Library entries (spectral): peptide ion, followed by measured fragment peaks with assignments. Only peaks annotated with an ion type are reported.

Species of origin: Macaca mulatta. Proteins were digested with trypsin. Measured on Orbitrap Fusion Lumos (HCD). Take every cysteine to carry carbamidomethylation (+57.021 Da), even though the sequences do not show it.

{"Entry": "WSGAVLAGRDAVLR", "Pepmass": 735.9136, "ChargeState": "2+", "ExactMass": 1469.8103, "peakList": [[159.091, 51, "imm(W)"], [175.119, 95, "y1"], [216.097, 8, "internal SGA"], [228.135, 11, "internal GAV"], [271.175, 10, "y2-17"], [274.120, 11, "b2"], [288.203, 9, "y2"], [315.168, 6, "internal SGAV"], [374.184, 7, "a4"], [402.179, 23, "b4"], [458.309, 100, "y4"], [473.252, 13, "a5"], [501.243, 12, "b5"], [573.335, 12, "y5"], [599.355, 13, "y12^2"], [642.876, 15, "y13^2"], [726.911, 62, "p-18^2"], [727.407, 69, "p-17^2"], [769.429, 23, "y7-17"], [840.471, 43, "y8-17"], [953.551, 51, "y9-17"], [1013.515, 90, "b10"], [1052.629, 25, "y10-17"], [1084.558, 10, "b11"], [1180.669, 18, "y12-17"], [1183.625, 15, "b12"], [1267.721, 23, "y13-17"], [1268.717, 36, "a13"], [1296.707, 66, "b13"]]}
Estimated probability: 99%